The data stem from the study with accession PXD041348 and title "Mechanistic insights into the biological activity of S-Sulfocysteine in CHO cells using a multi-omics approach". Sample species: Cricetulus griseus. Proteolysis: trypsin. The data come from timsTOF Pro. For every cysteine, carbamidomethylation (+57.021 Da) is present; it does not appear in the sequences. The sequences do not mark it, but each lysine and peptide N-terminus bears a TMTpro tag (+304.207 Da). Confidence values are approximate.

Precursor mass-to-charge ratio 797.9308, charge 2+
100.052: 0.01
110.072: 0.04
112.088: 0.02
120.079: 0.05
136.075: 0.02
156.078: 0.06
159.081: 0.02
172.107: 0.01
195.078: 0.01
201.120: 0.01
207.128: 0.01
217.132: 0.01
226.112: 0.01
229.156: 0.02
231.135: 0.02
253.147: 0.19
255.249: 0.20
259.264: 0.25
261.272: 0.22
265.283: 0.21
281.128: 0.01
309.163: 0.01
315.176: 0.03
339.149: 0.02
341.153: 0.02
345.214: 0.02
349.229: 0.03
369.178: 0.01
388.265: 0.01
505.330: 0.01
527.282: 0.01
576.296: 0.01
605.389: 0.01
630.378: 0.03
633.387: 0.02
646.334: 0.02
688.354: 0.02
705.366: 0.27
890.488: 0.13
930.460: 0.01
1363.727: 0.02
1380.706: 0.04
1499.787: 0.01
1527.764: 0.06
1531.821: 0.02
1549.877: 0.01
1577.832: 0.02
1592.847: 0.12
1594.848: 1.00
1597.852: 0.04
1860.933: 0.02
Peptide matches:
1) TVQAADPFTGAGR | 55%
Precursor neutral mass: 1593.847 Da
Annotation:
- 705.366: y7
- 505.330: b2
- 633.387: b3
- 890.488: b6
- 605.389: a3
- 1594.848: p
- 112.088: imm(R-NH3)
- 120.079: imm(F)